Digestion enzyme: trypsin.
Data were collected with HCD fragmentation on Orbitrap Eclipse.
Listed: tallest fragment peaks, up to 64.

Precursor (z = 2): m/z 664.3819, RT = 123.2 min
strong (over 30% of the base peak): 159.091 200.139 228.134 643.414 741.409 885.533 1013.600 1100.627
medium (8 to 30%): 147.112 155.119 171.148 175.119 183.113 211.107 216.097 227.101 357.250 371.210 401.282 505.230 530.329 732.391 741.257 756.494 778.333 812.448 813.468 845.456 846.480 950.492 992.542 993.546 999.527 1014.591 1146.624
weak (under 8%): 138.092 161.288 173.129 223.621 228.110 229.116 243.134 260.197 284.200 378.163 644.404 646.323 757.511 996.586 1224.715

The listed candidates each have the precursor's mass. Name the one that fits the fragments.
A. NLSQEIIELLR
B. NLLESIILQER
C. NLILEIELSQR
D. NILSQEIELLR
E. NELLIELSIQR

A
Matching the b and y ions to the spectrum gives 9 for A, 3 for B, 3 for C, 6 for D and 1 for E.

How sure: almost certain
Marked peaks:
y1	175.119
a2	200.139
b2-NH3	211.107
int SQ	216.097
b2	228.134
int EI	243.134
y3	401.282
y4	530.329
y5	643.414
y6	756.494
y7	885.533
y8-NH3	996.586
y8	1013.600
y9	1100.627
Another precursor seems to contribute: KEDLVFIFWAPESAPLK, 3+, precursor 664.03. Ions: y1 147.112, y2 260.197, y3 357.250, b6 732.391, y7 741.409, y8 812.448, b8 992.542